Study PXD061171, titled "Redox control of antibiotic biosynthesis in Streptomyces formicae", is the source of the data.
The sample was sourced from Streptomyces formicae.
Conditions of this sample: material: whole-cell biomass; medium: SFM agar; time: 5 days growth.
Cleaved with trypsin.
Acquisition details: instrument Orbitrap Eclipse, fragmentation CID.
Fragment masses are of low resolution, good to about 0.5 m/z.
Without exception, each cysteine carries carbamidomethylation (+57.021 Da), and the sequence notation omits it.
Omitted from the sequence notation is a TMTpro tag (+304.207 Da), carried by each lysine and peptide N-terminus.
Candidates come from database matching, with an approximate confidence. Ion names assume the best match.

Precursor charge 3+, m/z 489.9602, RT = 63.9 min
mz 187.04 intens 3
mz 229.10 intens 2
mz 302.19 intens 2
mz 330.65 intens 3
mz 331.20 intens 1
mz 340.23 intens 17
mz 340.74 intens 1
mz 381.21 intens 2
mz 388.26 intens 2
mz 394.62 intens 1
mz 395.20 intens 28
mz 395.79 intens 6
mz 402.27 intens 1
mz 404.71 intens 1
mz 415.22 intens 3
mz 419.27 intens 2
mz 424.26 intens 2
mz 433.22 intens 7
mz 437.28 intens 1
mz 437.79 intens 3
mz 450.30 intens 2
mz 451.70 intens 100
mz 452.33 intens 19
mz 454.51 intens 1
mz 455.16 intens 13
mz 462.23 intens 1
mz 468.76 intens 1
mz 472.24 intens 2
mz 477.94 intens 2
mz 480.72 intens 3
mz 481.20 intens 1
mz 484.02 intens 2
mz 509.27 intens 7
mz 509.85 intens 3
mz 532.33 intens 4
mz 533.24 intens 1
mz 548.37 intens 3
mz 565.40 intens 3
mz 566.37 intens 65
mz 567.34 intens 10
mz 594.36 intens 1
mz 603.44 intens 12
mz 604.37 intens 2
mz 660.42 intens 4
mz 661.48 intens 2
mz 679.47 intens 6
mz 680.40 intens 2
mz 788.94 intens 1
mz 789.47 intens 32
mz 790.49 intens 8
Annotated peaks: 566.37 (y2+ +DK); 679.47 (y3+ +L); 340.23 (y3++); 419.27 (b1+ +N); 532.33 (b2+ +I); 603.44 (b3+ +A); 660.42 (b4+ +G); 789.47 (b5+ +E); 395.20 (b5++); 451.70 (b6++ +L); 509.27 (b7++ +D); 548.37 (y2-H2O+); 533.24 (b2+ isotope); 567.34 (y2+ isotope); 604.37 (b3+ isotope); 680.40 (y3+ isotope)
Proposed peptide: NIAGELDK, very high, 99%
PTMs: only the fixed ones | Molecular formula: C52[13C]14H112N12[15N]4O20 | Theoretical neutral mass: 1466.8590 Da | Precursor error: -0.1 ppm | Explained intensity: 73% | Bond coverage: 7 of 7 | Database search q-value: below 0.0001 | From protein: Small secreted protein (KY5_4363, A0A291QCF2) | Organism: Streptomyces formicae | Precursor neutral mass: 1466.859 Da | Order taken from the database: none